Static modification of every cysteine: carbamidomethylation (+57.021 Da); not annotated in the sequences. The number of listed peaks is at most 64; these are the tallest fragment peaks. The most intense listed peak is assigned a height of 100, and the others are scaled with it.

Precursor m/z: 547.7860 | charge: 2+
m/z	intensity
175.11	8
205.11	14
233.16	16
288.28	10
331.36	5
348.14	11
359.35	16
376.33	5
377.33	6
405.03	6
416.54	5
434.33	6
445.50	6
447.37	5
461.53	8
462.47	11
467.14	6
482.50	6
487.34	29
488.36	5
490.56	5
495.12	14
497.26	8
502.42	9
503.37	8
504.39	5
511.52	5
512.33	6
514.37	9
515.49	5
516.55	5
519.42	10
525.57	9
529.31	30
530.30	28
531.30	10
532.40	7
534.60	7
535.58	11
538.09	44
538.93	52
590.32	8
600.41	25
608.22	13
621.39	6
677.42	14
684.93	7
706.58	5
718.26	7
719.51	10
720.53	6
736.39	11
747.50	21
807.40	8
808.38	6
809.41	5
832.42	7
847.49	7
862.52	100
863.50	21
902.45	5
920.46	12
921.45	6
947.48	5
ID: TMDFLQAIR 0.99
Modifications: none; Formula: C48H79N13O14S; Theoretical neutral mass: 1093.5590 Da; Matched intensity: 53%; Cleavages seen: 8 of 8; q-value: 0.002; Order not shown by the fragments: none
Fragment annotation: y1 175.11, y2 288.28, y3 359.35, y4 487.34, y5 600.41, y6 747.50, y7 862.52, y8(2+) 497.26, b2 233.16, b3 348.14, b4 495.12, b5 608.22, b6 736.39, b7 807.40, b8 920.46, b5-H2O 590.32, b6-H2O 718.26, b8-H2O 902.45, a2 205.11, p-H2O(2+) 538.93, y4 isotope 488.36, y7 isotope 863.50, b8 isotope 921.45

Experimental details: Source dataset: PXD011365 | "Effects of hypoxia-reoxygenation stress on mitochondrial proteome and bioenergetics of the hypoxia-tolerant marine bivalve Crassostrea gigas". The sample was sourced from Magallana gigas. Conditions of this sample: material: gill mitochondria; extract: phosphoprotein-enriched mitochondrial proteins. The digesting enzyme was trypsin. Tandem mass spectra were obtained by CID. Fragment masses are of low resolution, good to about 0.5 m/z.